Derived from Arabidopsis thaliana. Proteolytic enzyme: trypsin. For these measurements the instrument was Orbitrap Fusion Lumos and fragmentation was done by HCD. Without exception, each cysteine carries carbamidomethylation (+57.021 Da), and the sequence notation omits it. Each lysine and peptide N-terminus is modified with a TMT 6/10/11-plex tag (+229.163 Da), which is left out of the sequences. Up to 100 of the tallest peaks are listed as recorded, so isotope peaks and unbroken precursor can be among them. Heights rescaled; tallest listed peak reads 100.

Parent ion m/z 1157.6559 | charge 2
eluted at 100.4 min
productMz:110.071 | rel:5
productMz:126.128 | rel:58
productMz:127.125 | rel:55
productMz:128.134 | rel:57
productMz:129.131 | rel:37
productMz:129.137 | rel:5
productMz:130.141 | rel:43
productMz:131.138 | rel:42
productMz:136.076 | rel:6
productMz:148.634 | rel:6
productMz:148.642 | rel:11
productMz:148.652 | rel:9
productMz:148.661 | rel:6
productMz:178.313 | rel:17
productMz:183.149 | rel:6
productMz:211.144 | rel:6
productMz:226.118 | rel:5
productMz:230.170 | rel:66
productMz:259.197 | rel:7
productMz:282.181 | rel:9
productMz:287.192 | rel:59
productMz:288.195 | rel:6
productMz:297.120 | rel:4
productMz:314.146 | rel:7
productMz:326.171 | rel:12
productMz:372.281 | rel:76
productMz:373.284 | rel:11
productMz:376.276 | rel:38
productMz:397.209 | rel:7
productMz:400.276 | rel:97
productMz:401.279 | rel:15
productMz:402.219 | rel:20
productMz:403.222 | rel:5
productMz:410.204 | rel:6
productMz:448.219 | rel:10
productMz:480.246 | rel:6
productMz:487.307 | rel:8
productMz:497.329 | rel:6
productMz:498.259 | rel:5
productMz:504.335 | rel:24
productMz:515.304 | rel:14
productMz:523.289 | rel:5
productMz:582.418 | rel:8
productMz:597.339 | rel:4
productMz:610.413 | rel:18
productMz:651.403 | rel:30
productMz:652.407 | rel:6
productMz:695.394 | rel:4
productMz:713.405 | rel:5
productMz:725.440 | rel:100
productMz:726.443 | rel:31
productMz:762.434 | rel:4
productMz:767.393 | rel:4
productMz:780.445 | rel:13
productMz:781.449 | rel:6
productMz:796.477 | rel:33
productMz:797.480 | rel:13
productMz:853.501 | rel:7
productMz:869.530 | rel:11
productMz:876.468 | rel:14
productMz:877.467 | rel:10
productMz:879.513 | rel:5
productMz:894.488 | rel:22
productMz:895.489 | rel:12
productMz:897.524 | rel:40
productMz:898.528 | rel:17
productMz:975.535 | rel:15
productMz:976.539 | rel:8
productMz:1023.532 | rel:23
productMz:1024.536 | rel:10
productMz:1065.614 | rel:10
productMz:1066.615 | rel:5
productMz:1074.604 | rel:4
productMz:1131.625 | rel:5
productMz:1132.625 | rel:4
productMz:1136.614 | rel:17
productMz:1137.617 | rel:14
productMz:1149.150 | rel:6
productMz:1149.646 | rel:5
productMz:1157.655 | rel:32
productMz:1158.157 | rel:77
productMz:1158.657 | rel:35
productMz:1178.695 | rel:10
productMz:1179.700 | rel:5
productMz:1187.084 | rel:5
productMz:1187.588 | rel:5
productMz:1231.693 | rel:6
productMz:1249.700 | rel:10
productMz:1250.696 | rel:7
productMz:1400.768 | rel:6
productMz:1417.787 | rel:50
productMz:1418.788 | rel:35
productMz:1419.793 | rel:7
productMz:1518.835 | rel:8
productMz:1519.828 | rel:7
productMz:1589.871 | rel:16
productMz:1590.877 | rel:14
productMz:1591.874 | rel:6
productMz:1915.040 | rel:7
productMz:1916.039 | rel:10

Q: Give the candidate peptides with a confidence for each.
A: GLPLDATPALLENEFQK [high, 99%]

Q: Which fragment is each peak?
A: {"376.276": "y1", "504.335": "y2", "651.403": "y3", "780.445": "y4", "894.488": "y5", "1023.532": "y6", "1136.614": "y7", "1249.700": "y8", "1417.787": "y10", "1518.835": "y11", "1589.871": "y12", "1915.040": "y15", "287.192": "b1", "400.276": "b2", "497.329": "b3", "610.413": "b4", "725.440": "b5", "796.477": "b6", "897.524": "b7", "1065.614": "b9", "1178.695": "b10", "487.307": "y2-17", "762.434": "y4-18", "1231.693": "y8-18", "1400.768": "y10-17", "879.513": "b7-18", "259.197": "a1", "372.281": "a2", "582.418": "a4", "869.530": "a7", "1149.150": "precursor-17^2", "1157.655": "precursor^2", "183.149": "int(LP-28)", "211.144": "int(LP)", "282.181": "int(PAL)", "326.171": "int(PLD)", "397.209": "int(PLDA)", "498.259": "int(PLDAT)", "230.170": "whole tag", "126.128": "reporter", "127.125": "reporter", "128.134": "reporter", "129.131": "reporter", "129.137": "reporter", "130.141": "reporter", "131.138": "reporter", "288.195": "b1 M+1", "373.284": "a2 M+1", "401.279": "b2 M+1", "652.407": "y3 M+1", "726.443": "b5 M+1", "781.449": "y4 M+1", "797.480": "b6 M+1", "895.489": "y5 M+1", "898.528": "b7 M+1", "1024.536": "y6 M+1", "1066.615": "b9 M+1", "1137.617": "y7 M+1", "1149.646": "precursor-17^2 M+1", "1158.157": "precursor^2 M+1", "1158.657": "precursor^2 M+2", "1179.700": "b10 M+1", "1250.696": "y8 M+1", "1418.788": "y10 M+1", "1419.793": "y10 M+2", "1519.828": "y11 M+1", "1590.877": "y12 M+1", "1591.874": "y12 M+2", "1916.039": "y15 M+1"}

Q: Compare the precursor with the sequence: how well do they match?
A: The theoretical value, m/z 1157.6566, yields a relative error of -0.6 ppm.

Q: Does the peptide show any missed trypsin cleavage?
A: It has none.